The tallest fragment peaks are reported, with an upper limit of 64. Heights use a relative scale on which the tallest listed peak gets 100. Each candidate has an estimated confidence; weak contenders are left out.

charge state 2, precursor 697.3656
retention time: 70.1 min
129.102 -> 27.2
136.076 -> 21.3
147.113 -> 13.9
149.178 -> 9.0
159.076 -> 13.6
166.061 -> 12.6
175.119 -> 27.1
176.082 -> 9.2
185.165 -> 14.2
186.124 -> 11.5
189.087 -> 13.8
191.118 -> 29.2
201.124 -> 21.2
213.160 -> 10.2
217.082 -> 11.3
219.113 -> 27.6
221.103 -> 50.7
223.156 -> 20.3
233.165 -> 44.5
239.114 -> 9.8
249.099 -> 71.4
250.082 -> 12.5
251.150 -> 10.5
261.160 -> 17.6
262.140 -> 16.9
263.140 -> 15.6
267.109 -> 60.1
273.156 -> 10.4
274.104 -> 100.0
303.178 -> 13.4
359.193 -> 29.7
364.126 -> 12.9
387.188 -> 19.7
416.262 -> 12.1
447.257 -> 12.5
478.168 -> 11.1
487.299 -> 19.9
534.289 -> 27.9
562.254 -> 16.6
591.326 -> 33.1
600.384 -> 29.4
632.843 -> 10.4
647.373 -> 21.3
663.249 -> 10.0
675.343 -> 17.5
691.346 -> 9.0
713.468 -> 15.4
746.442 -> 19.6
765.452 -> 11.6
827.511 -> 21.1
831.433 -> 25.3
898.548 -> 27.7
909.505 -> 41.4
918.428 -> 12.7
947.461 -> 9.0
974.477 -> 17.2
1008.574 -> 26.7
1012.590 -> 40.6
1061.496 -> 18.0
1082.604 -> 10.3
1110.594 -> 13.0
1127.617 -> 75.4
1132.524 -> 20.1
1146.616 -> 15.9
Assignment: EHN[+0.9840]NANILALGAR
Chance of being right: 0.99
Molecular formula: C58H96N20O20 | Error: +4.1 ppm | Intensity explained: 33% | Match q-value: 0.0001 | From protein: Ribose-5-phosphate isomerase B (rpiB, D5RCQ0) | Protein positions: 98-110 | Organism: Fusobacterium nucleatum | Observed mass: 1392.717 Da
Peak assignments: 175.119 is y1+ | 239.114 is a2+ | 249.099 is b2-H2O+ | 267.109 is b2+ | 303.178 is y3+ | 364.126 is b3-H2O+ | 416.262 is y4+ | 478.168 is b4-H2O+ | 487.299 is y5+ | 600.384 is y6+ | 632.843 is y12++ | 663.249 is b6-H2O+ | 713.468 is y7+ | 827.511 is y8+ | 898.548 is y9+ | 1012.590 is y10+ | 1110.594 is y11-NH3+ | 1127.617 is y11+

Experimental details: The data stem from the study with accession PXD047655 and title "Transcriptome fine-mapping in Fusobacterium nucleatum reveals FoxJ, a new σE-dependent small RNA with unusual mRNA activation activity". The sample derives from Fusobacterium nucleatum subsp. nucleatum ATCC 23726. Sample conditions: strain: ATCC 23726; material: cells; genome: NZ_CP028109.1. Proteolysis was carried out with trypsin. For these measurements the instrument was Orbitrap Fusion and fragmentation was done by HCD.